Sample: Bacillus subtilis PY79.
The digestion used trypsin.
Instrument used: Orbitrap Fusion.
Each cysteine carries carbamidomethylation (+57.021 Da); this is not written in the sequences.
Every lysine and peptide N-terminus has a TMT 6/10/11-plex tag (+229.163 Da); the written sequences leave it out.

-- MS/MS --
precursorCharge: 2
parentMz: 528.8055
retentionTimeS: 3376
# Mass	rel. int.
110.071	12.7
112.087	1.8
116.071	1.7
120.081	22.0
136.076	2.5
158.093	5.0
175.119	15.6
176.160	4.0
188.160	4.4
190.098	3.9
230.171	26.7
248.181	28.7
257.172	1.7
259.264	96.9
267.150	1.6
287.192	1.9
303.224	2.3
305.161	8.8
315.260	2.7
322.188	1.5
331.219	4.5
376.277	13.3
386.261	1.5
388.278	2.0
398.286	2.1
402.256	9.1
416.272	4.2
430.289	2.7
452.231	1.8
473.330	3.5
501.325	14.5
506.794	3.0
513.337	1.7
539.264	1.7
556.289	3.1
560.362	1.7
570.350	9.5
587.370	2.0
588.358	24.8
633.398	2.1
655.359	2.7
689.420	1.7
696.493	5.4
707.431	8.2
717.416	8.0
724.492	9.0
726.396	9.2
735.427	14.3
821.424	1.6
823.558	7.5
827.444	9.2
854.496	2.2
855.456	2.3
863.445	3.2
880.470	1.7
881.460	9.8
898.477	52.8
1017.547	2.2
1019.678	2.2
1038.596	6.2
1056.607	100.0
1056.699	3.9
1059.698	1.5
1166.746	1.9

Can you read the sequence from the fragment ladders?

The precursor has m/z 528.8055 and charge 2+, which gives a neutral mass of 1055.596 Da.

Take water plus a proton (19.018) as the start and read the y series from the C-terminus:
y1 175.119: +156.101 = R
y2 322.188: +147.069 = F
y4 556.289: +234.101 = a mass that would fit A + Y, or F + S, or H + P
y5 655.359: +99.070 = V
y6 726.396: +71.037 = A
Delta mass, final y ion to intact peptide (MH+): 330.21 = T with the terminal +229.16

b series (read from the N-terminus; start 1.007, a proton):
b1 331.219: +330.212 = T with the terminal +229.16
b2 402.256: +71.037 = A
b3 501.325: +99.069 = V
b4 588.358: +87.033 = S
b5 735.427: +147.069 = F
Whole peptide (MH+, less water) minus the last b ion: 303.17 = a mass that would fit F + R

Peptide: TAVSFFR | calculated mass: 1055.597 Da.

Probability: 0.99
Assignments: 175.12: y_1; 322.19: y_2; 556.29: y_4; 655.36: y_5; 726.40: y_6; 331.22: b_1; 402.26: b_2; 501.33: b_3; 588.36: b_4; 735.43: b_5; 158.09: y_1-NH3; 305.16: y_2-NH3; 452.23: y_3-NH3; 539.26: y_4-NH3; 570.35: b_4-H2O; 717.42: b_5-H2O; 303.22: a_1; 473.33: a_3; 560.36: a_4; 707.43: a_5; 1056.61: precursor; 112.09: immonium R-NH3; 120.08: immonium F; 230.17: cleaved tag